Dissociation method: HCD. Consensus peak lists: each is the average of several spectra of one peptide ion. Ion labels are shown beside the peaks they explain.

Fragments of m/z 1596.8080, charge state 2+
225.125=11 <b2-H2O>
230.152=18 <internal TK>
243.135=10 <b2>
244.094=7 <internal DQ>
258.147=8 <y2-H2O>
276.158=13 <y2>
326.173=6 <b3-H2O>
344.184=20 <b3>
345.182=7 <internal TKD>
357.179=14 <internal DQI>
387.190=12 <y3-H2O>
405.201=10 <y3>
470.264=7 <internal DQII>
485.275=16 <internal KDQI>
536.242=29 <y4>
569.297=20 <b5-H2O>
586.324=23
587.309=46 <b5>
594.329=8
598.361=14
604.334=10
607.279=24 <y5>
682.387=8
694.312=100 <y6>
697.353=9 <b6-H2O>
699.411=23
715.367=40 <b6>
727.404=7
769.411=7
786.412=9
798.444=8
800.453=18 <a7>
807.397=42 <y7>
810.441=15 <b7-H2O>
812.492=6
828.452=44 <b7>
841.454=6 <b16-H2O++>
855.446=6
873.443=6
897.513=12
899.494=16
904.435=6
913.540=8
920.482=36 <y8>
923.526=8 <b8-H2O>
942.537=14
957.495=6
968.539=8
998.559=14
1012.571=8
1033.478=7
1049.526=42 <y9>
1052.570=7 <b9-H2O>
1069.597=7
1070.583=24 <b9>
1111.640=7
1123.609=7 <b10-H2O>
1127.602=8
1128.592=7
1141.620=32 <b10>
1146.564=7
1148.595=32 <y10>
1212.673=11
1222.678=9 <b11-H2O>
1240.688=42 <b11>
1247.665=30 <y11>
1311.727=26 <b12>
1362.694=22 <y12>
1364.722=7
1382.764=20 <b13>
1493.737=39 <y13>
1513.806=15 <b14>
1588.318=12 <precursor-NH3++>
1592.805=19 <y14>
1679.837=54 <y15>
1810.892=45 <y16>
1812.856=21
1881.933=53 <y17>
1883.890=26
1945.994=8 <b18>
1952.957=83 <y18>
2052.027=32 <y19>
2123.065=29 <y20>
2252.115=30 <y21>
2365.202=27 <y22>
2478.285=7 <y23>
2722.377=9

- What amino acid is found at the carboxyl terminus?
  Lysine, K.

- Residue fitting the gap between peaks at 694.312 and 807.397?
  The separation is 113.085, consistent with leucine or isoleucine (L/I) at residue mass 113.084.

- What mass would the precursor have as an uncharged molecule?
  M = (m/z − 1.00728) × 2 = 3191.601 Da.

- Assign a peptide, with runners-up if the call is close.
  (ac)-SITKDQIIEAVAAMSVMDVVELISAMEEK
How sure: 0.99

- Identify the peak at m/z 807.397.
  The peak at m/z 807.397 is the ion y7, which here means the last 7 residues (ISAMEEK), charge 1+.

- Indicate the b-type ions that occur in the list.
  b2, b3, b5, b6, b7, b9, b10, b11, b12, b13, b14 and b18.

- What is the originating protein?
  Large ribosomal subunit protein bL12 (rplL, P0A7K2), residues 2 to 30.